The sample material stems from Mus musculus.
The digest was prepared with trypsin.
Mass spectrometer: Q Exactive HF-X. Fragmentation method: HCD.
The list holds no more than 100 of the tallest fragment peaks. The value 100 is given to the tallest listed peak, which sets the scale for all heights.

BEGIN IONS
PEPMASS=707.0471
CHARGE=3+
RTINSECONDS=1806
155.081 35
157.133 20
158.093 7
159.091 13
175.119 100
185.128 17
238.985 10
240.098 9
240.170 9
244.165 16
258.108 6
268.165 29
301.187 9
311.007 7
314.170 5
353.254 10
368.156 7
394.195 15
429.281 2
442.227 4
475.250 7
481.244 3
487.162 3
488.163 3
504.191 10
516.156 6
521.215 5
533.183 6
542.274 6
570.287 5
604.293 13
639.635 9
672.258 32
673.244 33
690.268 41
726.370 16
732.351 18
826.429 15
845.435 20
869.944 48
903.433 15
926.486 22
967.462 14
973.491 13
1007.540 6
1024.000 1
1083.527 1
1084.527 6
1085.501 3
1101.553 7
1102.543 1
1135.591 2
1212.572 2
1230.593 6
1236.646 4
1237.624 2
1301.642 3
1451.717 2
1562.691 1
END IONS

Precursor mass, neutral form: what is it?
From (m/z − 1.00728) × 3 we get 2118.119 Da.

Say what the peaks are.
155.081: b2
240.170: a3
244.165: y2
268.165: b3
301.187: y3
429.281: y4
726.370: y14^2+
826.429: y16^2+
869.944: y17^2+
926.486: y18^2+
1007.540: y10
1135.591: y11
1236.646: y12

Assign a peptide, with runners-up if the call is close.
GPLLSTVSQTQGHNAAQKGPK (99%)